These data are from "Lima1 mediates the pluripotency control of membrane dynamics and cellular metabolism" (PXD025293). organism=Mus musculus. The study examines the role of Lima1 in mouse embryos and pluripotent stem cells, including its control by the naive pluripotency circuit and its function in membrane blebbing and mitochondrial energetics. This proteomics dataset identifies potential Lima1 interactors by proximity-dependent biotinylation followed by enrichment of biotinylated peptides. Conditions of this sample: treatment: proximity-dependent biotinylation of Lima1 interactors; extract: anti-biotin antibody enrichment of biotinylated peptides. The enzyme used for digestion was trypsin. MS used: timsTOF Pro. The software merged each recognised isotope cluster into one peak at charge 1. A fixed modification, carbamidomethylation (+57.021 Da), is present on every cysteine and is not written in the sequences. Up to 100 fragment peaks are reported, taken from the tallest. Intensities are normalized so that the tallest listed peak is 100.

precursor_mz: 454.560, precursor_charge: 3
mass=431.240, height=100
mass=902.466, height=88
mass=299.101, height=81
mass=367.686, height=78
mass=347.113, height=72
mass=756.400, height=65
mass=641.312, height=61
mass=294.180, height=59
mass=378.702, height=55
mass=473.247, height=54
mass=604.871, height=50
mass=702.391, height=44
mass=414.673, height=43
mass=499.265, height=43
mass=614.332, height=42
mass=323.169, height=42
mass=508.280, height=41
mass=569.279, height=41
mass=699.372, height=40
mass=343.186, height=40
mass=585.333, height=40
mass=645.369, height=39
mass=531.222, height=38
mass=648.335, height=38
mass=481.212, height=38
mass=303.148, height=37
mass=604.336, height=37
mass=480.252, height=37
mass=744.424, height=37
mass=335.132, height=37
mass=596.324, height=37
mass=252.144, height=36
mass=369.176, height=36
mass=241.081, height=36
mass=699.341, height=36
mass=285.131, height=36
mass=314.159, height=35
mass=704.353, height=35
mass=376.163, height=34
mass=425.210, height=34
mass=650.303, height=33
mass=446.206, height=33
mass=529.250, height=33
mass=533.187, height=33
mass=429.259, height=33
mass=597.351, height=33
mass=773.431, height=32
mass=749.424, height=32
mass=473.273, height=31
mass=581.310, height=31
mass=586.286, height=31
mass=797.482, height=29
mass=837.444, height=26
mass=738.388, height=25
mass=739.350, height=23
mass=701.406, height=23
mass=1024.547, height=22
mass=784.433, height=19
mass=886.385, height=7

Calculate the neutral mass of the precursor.
1360.658 Da, i.e. (m/z − 1.00728) × 3.

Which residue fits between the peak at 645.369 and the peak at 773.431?
The step is 128.062; glutamine (Q) has residue mass 128.059 and matches it.

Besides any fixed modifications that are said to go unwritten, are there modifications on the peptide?
No.

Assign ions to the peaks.
y2 (294.180), b2 (347.113), y6-17^2 (378.702), y3 (431.240), internal QTLH (480.252), internal TLHF (499.265), y8^2 (508.280), internal CIEQ (531.222), y5 (645.369), y6-17 (756.400), y6 (773.431), y7 (902.466)

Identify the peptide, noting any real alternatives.
1. WCIEQTLHFK	secure

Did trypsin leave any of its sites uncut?
No missed cleavages.

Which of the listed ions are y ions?
y2, y3, y5, y6, y7 and y8.

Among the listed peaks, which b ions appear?
b2.